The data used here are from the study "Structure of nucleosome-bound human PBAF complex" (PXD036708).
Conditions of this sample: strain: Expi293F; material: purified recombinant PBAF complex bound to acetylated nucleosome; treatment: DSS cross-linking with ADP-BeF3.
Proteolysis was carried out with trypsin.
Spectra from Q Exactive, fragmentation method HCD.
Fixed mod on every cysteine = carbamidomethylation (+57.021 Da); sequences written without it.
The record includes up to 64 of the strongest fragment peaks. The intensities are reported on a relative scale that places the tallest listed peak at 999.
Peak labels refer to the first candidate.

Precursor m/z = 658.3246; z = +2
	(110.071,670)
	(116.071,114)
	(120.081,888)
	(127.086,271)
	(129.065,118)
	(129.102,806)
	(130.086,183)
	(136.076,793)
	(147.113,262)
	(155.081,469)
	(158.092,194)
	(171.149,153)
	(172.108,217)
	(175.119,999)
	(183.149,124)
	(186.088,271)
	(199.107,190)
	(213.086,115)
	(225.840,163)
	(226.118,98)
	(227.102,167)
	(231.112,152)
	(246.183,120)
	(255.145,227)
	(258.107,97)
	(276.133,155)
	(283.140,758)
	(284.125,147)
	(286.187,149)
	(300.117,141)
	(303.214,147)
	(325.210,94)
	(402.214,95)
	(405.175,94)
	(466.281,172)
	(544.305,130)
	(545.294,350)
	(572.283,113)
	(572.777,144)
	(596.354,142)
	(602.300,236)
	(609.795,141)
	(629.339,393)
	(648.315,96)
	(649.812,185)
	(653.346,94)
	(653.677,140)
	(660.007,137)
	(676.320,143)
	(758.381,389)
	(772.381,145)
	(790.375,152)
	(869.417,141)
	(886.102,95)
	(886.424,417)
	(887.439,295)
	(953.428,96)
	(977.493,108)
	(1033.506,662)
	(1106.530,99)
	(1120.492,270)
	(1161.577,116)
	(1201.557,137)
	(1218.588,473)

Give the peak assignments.
imm. F = 120.081, a2 = 127.086, imm. Y = 136.076, b2 = 155.081, y1-NH3 = 158.092, y1 = 175.119, internal-GQ = 186.088, a3 = 255.145, internal-QE = 258.107, internal-QF = 276.133, b3 = 283.140, y2-NH3 = 286.187, y2 = 303.214, internal-FQE = 405.175, y3 = 466.281, y8-H2O^2+ = 572.283, y8-NH3^2+ = 572.777, y9^2+ = 609.795, y4 = 629.339, parent-NH3^2+ = 649.812, y5 = 758.381, y6-NH3 = 869.417, y7 = 1033.506, y8 = 1161.577, y9-NH3 = 1201.557, y9 = 1218.588

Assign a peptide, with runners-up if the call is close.
1) PGQFQEYYKR	99%

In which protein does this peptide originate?
PHD finger protein 10 (PHF10, Q8WUB8), residues 259 to 268.

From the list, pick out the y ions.
y1, y2, y3, y4, y5, y7, y8 and y9.